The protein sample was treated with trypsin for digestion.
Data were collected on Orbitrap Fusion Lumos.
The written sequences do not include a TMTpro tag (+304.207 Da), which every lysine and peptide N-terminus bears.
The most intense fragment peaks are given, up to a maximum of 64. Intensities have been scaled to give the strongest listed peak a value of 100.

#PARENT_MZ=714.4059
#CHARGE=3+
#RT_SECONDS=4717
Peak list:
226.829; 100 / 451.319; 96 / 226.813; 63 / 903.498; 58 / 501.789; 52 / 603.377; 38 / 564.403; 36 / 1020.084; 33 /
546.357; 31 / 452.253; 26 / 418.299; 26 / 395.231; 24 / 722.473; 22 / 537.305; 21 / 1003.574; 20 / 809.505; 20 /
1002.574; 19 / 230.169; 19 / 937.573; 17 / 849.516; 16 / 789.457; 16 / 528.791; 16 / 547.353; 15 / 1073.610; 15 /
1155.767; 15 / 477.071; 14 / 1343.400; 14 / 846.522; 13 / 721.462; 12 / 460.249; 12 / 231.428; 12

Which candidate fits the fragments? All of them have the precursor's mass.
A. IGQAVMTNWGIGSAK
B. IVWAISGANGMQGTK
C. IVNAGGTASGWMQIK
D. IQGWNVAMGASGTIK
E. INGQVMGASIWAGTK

Option D, IQGWNVAMGASGTIK.

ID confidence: high
Peak assignments:
b1	418.299
y1	451.319
b2	546.357
y2	564.403
b3	603.377
y4	722.473
b4	789.457
y5	809.505
b5	903.498
y7	937.573
b6	1002.574
b6 iso1	1003.574
b7	1073.610